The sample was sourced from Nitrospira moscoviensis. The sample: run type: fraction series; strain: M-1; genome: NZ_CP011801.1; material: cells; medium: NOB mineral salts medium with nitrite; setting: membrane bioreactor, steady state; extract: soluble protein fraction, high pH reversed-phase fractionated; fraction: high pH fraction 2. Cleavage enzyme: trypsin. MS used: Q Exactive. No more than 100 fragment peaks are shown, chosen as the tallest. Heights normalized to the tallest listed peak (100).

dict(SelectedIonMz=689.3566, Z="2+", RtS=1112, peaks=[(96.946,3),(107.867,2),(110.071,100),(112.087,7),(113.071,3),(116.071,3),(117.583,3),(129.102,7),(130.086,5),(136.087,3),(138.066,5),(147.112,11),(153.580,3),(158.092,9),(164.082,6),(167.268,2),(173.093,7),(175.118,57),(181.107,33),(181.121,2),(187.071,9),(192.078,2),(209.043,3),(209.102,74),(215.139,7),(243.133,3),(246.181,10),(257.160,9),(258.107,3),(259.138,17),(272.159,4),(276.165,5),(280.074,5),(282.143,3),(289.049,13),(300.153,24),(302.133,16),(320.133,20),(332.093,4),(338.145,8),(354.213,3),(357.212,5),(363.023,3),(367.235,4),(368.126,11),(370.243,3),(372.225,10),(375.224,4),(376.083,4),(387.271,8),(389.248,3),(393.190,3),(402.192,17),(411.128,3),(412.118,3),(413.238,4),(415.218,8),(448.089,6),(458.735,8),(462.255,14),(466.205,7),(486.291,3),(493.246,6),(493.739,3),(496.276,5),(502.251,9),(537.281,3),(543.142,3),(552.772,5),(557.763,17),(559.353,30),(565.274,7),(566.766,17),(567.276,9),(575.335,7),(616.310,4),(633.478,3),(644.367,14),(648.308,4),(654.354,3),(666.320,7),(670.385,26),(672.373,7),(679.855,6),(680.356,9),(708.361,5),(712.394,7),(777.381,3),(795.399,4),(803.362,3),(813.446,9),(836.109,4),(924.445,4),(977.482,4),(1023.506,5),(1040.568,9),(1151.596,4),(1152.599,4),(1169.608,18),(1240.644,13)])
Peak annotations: 147.11 [y1]; 246.18 [y2]; 375.22 [y3]; 462.26 [y4]; 575.34 [y5]; 712.39 [y6]; 813.45 [y7]; 1040.57 [y10]; 1169.61 [y11]; 1240.64 [y12]; 209.10 [b2]; 338.15 [b3]; 466.21 [b5]; 565.27 [b6]; 666.32 [b7]; 402.19 [b8++]; 458.74 [b9++]; 502.25 [b10++]; 566.77 [b11++]; 616.31 [b12++]; 129.10 [y1-H2O]; 130.09 [y1-NH3]; 357.21 [y3-H2O]; 1151.60 [y11-H2O]; 1152.60 [y11-NH3]; 320.13 [b3-H2O]; 648.31 [b7-H2O]; 393.19 [b8-H2O++]; 493.25 [b10-H2O++]; 557.76 [b11-H2O++]; 181.11 [a2]; 537.28 [a6]; 680.36 [parent-H2O++]; 187.07 [int. EG]; 258.11 [int. AEG]; 272.16 [int. AVT]; 110.07 [Imm-H]
Assignment: HAEGAVTHLSEVK (99%)
Molecular formula: C59H96N18O20; Calculated monoisotopic mass: 1376.7048 Da; Mass error: -4.5 ppm; Share of listed intensity explained: 52%; Backbone bonds with an ion: 11 of 12; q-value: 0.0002; Neutral mass: 1376.699 Da